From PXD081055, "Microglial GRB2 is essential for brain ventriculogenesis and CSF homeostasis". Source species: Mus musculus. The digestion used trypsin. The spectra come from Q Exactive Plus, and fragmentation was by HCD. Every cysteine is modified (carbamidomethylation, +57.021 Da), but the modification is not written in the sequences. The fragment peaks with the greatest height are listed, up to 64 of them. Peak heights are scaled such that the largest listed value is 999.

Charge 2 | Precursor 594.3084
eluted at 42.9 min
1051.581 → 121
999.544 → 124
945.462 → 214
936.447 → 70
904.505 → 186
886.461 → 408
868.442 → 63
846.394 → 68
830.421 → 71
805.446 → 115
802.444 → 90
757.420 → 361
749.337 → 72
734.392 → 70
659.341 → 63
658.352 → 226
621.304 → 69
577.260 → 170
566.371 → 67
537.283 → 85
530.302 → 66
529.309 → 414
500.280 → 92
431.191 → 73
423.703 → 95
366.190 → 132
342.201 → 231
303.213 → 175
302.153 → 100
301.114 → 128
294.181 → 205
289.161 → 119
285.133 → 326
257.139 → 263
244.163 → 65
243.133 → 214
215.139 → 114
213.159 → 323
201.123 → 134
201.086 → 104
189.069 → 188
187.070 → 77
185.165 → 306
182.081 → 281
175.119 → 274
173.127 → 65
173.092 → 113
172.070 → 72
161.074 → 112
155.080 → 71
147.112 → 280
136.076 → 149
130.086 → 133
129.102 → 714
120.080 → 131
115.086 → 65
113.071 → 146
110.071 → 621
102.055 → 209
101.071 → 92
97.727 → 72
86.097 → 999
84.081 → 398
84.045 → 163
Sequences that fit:
  GMIEVEPEKR (prob. 99%)
Mods: none | Elemental formula: C50H86N14O17S | Monoisotopic mass: 1186.6016 Da | Explained intensity: 38% | Cleavages seen: 7 of 9 | From protein: Serine/threonine-protein kinase BRSK1 (Brsk1, Q5RJI5) | Residues: 264-273 | Taxon: Mus musculus
Ions assigned: E-H2O immonium (84.045), K-NH3 immonium (84.081), L/I immonium (86.097), E immonium (102.055), a2 (161.074), y1 (175.119), b2 (189.069), b3 (302.153), y2 (303.213), internal IEV (342.201), b4 (431.191), y8 2+ (500.280), y4 (529.309), y5 (658.352), y6 (757.420), y7 (886.461), y8 (999.544)